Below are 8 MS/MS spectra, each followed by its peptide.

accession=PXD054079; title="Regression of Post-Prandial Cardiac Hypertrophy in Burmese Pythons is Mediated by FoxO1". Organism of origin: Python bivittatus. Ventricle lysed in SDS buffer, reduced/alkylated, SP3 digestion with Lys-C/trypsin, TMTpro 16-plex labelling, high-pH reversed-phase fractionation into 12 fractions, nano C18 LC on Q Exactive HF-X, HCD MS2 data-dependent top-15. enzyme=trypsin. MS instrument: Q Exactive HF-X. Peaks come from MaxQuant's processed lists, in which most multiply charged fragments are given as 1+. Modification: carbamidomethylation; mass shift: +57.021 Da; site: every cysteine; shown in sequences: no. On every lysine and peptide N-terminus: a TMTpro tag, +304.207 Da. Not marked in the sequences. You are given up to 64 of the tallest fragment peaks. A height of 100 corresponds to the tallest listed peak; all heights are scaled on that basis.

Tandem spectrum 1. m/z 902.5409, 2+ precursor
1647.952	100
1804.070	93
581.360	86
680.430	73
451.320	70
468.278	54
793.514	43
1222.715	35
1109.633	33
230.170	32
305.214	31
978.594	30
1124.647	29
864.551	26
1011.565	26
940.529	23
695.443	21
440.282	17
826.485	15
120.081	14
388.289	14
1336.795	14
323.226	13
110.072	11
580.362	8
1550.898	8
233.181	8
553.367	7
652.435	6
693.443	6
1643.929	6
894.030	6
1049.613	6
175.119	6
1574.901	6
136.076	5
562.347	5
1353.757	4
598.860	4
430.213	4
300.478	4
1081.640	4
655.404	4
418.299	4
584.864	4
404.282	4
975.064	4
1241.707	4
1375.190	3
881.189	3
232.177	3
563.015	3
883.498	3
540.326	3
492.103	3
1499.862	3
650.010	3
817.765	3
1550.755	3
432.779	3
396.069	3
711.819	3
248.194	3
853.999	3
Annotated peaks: 451.320: y1, 695.443: y3, 826.485: y4, 940.529: y5, 1011.565: y6, 1124.647: y7, 1336.795: y9, 468.278: b1, 581.360: b2, 680.430: b3, 793.514: b4, 864.551: b5, 978.594: b6, 1109.633: b7, 1222.715: b8, 1353.757: b9, 440.282: a1, 553.367: a2, 652.435: a3, 1081.640: a7, 894.030: prec-NH3++, 1804.070: prec, 430.213: int. LANM, 136.076: imm. Y, 305.214: tag ion
Plausible peptides:
#1 YLVLANMLMK, 0.99
Chemical formula: C71[13C]14H144N14[15N]4O19S2
Cleavages seen: 9 of 9
Protein match: COP9 signalosome complex subunit 2 (COPS2, A0A9F2NQ31)
Organism: Python bivittatus
Measured neutral mass: 1803.067 Da

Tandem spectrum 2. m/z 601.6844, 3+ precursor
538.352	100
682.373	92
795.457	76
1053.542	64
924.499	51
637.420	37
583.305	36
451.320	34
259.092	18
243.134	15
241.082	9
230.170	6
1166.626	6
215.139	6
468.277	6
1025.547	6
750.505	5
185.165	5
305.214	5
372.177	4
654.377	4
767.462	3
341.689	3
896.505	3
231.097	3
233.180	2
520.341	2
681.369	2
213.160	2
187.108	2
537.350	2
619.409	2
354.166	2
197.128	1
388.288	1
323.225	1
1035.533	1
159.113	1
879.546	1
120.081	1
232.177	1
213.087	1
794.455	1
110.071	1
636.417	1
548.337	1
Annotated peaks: 451.320: y1, 538.352: y2, 637.420: y3, 750.505: y4, 879.546: y5, 468.277: b1, 583.305: b2, 682.373: b3, 795.457: b4, 924.499: b5, 1053.542: b6, 1166.626: b7, 520.341: y2-H2O, 619.409: y3-H2O, 1035.533: b6-H2O, 654.377: a3, 767.462: a4, 896.505: a5, 1025.547: a6, 159.113: int. VS-CO, 185.165: int. VL-CO, 187.108: int. VS, 213.160: int. VL, 215.139: int. LE-CO, 231.097: int. EE-CO, 241.082: int. EE-H2O, 243.134: int. LE, 259.092: int. EE, 354.166: int. LEE-H2O, 372.177: int. LEE, 305.214: tag ion
Plausible peptides:
#1 YDVLEELVSK, 0.99
Chemical formula: C70[13C]14H137N13[15N]4O25
Cleavages seen: 9 of 9
Protein match: M-AAA protease-interacting protein 1, mitochondrial (MAIP1, A0A9F2R0G7)
Organism: Python bivittatus
Measured neutral mass: 1802.031 Da

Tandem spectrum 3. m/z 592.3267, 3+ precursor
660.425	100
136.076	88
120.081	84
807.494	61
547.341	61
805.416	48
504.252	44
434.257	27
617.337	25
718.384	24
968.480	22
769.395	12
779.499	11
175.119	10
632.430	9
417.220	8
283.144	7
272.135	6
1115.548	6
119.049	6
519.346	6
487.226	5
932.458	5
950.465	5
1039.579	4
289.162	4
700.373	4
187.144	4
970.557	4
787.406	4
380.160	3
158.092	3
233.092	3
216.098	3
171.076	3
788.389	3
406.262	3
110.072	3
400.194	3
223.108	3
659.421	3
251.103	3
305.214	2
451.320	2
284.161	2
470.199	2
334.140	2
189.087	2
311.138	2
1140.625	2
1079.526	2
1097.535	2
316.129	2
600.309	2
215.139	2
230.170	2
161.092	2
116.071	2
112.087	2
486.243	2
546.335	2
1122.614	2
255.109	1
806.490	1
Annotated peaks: 175.119: y1, 289.162: y2, 417.220: y3, 504.252: y4, 617.337: y5, 718.384: y6, 805.416: y7, 968.480: y8, 1115.548: y9, 434.257: b1, 547.341: b2, 660.425: b3, 807.494: b4, 970.557: b5, 158.092: y1-NH3, 272.135: y2-NH3, 400.194: y3-NH3, 486.243: y4-H2O, 487.226: y4-NH3, 600.309: y5-NH3, 700.373: y6-H2O, 787.406: y7-H2O, 788.389: y7-NH3, 950.465: y8-H2O, 1097.535: y9-H2O, 1039.579: b6-H2O, 1140.625: b7-H2O, 406.262: a1, 519.346: a2, 632.430: a3, 779.499: a4, 161.092: int. ST-CO, 171.076: int. ST-H2O, 187.144: int. TL-CO, 189.087: int. ST, 215.139: int. TL, 216.098: int. SQ, 223.108: int. YS-CO, 233.092: int. YS-H2O, 251.103: int. YS, 283.144: int. FY-CO, 311.138: int. FY, 112.087: imm. R-NH3, 120.081: imm. F, 136.076: imm. Y, 305.214: tag ion
Plausible peptides:
#1 ELLFYSTLSQNR, 0.99
Chemical formula: C74[13C]7H128N18[15N]2O24
Cleavages seen: 11 of 11
Protein match: Alpha-1-syntrophin (SNTA1, A0A9F2WJG2)
Organism: Python bivittatus
Measured neutral mass: 1773.958 Da

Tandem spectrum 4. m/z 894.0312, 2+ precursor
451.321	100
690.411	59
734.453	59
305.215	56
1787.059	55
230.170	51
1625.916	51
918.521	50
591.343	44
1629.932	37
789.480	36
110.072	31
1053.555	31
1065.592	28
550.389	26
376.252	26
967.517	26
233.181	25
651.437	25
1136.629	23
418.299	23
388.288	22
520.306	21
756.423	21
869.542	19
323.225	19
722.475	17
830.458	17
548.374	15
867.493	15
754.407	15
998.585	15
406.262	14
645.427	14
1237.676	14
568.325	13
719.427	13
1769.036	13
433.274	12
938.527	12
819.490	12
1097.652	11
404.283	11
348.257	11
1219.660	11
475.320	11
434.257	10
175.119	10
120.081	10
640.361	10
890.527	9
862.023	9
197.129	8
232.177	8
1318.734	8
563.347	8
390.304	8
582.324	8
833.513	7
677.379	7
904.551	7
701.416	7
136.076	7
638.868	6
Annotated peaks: 451.321: y1, 550.389: y2, 651.437: y3, 722.475: y4, 869.542: y5, 998.585: y6, 1097.652: y7, 376.252: b1, 433.274: b2, 520.306: b3, 591.343: b4, 690.411: b5, 789.480: b6, 918.521: b7, 1065.592: b8, 1136.629: b9, 1237.676: b10, 1219.660: b10-H2O, 1318.734: b11-H2O, 348.257: a1, 563.347: a4, 890.527: a7, 1787.059: prec, 120.081: imm. F, 305.215: tag ion
Plausible peptides:
#1 AGSAVVEFATVK, 0.99
Chemical formula: C69[13C]14H137N15[15N]4O23
Cleavages seen: 11 of 11
Protein match: DnaJ homolog subfamily C member 17 (DNAJC17, A0A9F2QY00)
Organism: Python bivittatus
Measured neutral mass: 1786.048 Da

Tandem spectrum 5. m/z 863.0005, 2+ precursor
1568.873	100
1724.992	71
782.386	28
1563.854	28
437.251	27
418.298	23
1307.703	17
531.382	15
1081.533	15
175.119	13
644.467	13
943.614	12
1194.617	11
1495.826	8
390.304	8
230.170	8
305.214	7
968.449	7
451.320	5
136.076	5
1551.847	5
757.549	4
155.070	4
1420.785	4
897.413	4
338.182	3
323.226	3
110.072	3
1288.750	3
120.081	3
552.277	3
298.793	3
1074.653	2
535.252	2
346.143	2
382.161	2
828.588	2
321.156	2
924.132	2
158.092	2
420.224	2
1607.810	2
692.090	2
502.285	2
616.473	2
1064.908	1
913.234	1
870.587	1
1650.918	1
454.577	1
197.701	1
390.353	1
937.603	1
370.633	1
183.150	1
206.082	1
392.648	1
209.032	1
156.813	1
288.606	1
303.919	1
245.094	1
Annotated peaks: 175.119: y1, 338.182: y2, 437.251: y3, 552.277: y4, 782.386: y6, 897.413: y7, 968.449: y8, 1081.533: y9, 1194.617: y10, 1307.703: y11, 418.298: b1, 531.382: b2, 644.467: b3, 757.549: b4, 828.588: b5, 943.614: b6, 1074.653: b7, 1288.750: b9, 158.092: y1-NH3, 321.156: y2-NH3, 420.224: y3-NH3, 535.252: y4-NH3, 390.304: a1, 616.473: a3, 1724.992: prec, 346.143: int. DMV, 136.076: imm. Y, 305.214: tag ion
Plausible peptides:
#1 LLILADMVDVYR, 0.99
Chemical formula: C73[13C]7H134N16[15N]2O21S
Cleavages seen: 11 of 11
Protein match: Catenin alpha-1 (CTNNA1, A0A9F2QY62)
Organism: Python bivittatus
Measured neutral mass: 1723.986 Da

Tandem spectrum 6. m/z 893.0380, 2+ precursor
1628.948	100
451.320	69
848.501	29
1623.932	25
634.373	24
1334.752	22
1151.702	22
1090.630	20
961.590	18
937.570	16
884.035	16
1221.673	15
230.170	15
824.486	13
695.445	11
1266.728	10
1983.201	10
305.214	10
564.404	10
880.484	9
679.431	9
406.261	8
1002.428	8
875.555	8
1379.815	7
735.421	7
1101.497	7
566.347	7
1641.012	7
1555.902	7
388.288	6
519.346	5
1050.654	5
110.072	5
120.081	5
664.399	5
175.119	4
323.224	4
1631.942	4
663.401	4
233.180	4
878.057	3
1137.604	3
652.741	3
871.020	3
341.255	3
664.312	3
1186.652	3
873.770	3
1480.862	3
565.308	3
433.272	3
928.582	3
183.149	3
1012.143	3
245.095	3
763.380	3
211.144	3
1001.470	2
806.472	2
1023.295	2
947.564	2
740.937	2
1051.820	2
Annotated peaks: 451.320: y1, 564.404: y2, 695.445: y3, 824.486: y4, 937.570: y5, 1050.654: y6, 1151.702: y7, 1266.728: y8, 1379.815: y9, 406.261: b1, 519.346: b2, 634.373: b3, 735.421: b4, 848.501: b5, 961.590: b6, 1090.630: b7, 1221.673: b8, 1334.752: b9, 806.472: y4-H2O, 884.035: prec-H2O++, 305.214: tag ion
Plausible peptides:
#1 TIDTIIEMIK, 0.99
Chemical formula: C68[13C]14H143N13[15N]4O23S
Cleavages seen: 9 of 9
Protein match: Collagen alpha-1(VI) chain (COL6A1, A0A9F2R3C1)
Organism: Python bivittatus
Measured neutral mass: 1784.061 Da

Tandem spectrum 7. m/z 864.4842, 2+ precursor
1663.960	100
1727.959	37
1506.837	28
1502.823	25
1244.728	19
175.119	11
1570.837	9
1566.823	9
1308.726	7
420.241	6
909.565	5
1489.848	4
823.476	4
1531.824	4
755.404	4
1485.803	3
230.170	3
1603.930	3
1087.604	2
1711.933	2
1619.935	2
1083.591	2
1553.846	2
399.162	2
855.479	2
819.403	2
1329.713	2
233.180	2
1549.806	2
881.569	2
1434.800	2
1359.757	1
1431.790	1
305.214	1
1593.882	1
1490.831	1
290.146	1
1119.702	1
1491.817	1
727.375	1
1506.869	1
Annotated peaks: 175.119: y1, 290.146: y2, 819.403: y7, 1308.726: y9, 420.241: b1, 909.565: b3, 1119.702: b5, 1553.846: b9, 755.404: y7-CH4SO, 1244.728: y9-CH4SO, 1489.848: b9-CH4SO, 881.569: a3, 855.479: prec-H2O++, 1727.959: prec, 305.214: tag ion
Plausible peptides:
#1 DGKPLAM[+15.9949]TDR, 0.90
Chemical formula: C61[13C]14H128N16[15N]4O23S
Cleavages seen: 5 of 9
Protein match: Titin (TTN, A0A9F5I8Y1)
Organism: Python bivittatus
Measured neutral mass: 1726.954 Da

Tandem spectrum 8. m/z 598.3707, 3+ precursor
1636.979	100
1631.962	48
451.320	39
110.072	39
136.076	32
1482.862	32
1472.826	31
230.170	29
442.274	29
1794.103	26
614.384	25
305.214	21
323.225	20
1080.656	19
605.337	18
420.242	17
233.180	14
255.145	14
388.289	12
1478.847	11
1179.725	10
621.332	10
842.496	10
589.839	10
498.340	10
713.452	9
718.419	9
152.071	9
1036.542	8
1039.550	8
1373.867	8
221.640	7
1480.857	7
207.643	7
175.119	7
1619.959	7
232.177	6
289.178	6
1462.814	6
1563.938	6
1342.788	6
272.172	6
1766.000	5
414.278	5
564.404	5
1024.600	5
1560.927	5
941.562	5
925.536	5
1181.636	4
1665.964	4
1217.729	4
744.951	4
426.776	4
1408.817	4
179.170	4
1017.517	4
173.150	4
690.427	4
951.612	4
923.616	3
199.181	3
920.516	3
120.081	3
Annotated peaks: 451.320: y1, 614.384: y2, 713.452: y3, 842.496: y4, 941.562: y5, 1373.867: y6, 420.242: b1, 426.776: b2++, 951.612: b3, 1080.656: b4, 1179.725: b5, 1342.788: b6, 923.616: a3, 136.076: imm. Y, 305.214: tag ion
Plausible peptides:
#1 DKVEVYK, 0.99
Chemical formula: C64[13C]21H140N12[15N]6O22
Cleavages seen: 6 of 6
Protein match: Exosome complex component CSL4 (EXOSC1, A0A9F2NUU8)
Organism: Python bivittatus
Measured neutral mass: 1792.090 Da